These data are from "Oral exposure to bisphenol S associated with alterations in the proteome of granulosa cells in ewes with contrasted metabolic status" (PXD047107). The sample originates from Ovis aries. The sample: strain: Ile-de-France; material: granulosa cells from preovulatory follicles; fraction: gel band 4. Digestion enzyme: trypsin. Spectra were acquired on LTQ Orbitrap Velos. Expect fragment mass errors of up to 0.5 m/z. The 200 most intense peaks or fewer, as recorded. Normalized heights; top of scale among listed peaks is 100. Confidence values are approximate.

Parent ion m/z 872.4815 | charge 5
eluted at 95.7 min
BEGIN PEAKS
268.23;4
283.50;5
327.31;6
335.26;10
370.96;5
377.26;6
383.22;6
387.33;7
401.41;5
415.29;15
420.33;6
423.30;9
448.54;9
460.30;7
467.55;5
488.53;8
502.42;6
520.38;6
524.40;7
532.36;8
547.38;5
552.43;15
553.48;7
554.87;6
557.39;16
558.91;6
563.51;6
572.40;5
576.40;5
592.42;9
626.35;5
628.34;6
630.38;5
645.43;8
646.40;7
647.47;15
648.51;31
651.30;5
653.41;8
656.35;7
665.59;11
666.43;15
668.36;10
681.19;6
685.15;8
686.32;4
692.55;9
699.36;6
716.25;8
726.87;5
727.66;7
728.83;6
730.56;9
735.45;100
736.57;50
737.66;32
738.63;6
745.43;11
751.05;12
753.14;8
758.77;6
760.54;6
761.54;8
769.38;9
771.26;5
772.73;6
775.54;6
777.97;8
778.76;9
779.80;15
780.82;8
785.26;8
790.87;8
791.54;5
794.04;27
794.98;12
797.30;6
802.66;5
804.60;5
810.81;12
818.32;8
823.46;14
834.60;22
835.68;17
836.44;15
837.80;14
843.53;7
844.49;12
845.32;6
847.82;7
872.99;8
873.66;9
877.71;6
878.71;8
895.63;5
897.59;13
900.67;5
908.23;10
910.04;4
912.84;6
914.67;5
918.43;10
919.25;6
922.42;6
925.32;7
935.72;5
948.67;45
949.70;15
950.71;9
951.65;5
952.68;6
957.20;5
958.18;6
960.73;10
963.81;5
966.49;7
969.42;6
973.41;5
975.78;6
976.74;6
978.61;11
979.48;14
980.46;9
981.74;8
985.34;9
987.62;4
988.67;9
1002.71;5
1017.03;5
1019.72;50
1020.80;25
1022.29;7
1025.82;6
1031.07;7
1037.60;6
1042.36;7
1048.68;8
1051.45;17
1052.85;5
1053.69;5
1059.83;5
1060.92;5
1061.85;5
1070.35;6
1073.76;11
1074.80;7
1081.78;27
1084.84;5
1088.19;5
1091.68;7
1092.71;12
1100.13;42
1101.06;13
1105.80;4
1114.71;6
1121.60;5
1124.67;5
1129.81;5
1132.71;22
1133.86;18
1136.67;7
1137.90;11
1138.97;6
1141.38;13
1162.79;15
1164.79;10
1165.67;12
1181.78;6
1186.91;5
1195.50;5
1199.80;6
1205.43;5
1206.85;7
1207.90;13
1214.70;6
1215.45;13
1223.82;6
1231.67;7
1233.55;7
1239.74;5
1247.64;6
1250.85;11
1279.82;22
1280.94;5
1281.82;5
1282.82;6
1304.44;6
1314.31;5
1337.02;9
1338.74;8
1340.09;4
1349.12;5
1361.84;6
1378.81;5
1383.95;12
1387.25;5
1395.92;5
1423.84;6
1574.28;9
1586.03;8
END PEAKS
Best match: LLSHTLLVTLAC[Propionamide]HLPNDFTPAVHASLDKFLANVSTVLTSK
Match confidence: very weak
Other possibilities: none found
Ion assignments:
m/z 735.45: y7+
m/z 736.57: y7+ isotope
m/z 1019.72: y10+
m/z 948.67: y9+
m/z 648.51: y6+
m/z 794.04: b14++
m/z 1020.80: y10+ isotope
m/z 1132.71: y11+
m/z 834.60: y8+
m/z 1279.82: y12+
m/z 1133.86: y11+ isotope
m/z 1051.45: y20++
m/z 1162.79: b11+
m/z 552.43: b5+
m/z 949.70: y9+ isotope
m/z 647.47: b6-H2O+
m/z 897.59: y17++
m/z 1141.38: y22-H2O++
m/z 1073.76: b10-H2O+
m/z 665.59: b6+
m/z 978.61: b9+
m/z 335.26: y3+
m/z 960.73: b9-H2O+
m/z 1337.02: b12+
m/z 553.48: b5+ isotope
m/z 1074.80: b10-H2O+ isotope
m/z 877.71: b8+
m/z 1223.82: y23++
m/z 547.38: y5+
m/z 1280.94: y12+ isotope